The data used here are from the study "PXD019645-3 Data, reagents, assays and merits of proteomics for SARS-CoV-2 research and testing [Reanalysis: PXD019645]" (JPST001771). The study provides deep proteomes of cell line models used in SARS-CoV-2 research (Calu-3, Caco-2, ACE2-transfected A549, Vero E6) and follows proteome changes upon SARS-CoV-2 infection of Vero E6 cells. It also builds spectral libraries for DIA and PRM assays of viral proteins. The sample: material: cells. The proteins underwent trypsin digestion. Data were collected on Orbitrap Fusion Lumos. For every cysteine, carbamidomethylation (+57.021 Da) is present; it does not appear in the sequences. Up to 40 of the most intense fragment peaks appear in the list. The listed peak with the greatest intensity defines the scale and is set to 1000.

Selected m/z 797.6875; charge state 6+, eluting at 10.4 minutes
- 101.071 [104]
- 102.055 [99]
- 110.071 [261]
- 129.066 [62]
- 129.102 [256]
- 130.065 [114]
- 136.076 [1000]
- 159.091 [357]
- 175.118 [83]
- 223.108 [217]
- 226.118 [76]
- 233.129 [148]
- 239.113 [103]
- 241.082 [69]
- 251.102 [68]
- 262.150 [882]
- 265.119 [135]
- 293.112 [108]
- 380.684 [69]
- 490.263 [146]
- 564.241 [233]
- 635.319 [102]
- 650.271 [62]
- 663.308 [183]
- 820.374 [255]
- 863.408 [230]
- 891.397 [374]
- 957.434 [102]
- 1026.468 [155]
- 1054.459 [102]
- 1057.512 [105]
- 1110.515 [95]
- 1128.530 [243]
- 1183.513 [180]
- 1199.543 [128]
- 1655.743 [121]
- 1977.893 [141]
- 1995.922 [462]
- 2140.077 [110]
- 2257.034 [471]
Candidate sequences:
1) YEDRVPMYEEQWSYYDDKQPYPSRPPFDNQHSQDLDSR [fairly confident]
Calculated monoisotopic mass: 4780.0837 Da; Matched intensity: 79%; Bond coverage: 16 of 37; Neutral mass: 4780.081 Da; Order not shown by the fragments: Y1-E2, D3-R4, E10-Q19, P20-Y21, P22-R24, P25-D28, N29-Q30, S32-D34, L35-D36
Fragment matches:
ion	m/z
y1	175.12
y2	262.15
y4	490.26
y7	820.37
y8	957.43
y10	1199.54
y14	1655.74
y17	1995.92
y19++	1128.53
b2	293.11
b4	564.24
b5	663.31
b6++	380.68
b7	891.40
b8	1054.46
b9	1183.51
y17-H2O	1977.89
a2	265.12
a7	863.41
a8	1026.47
int SY-CO	223.11
int QP	226.12
int SY	251.10
imm. Q	101.07
imm. E	102.06
imm. H	110.07
imm. Y	136.08
imm. W	159.09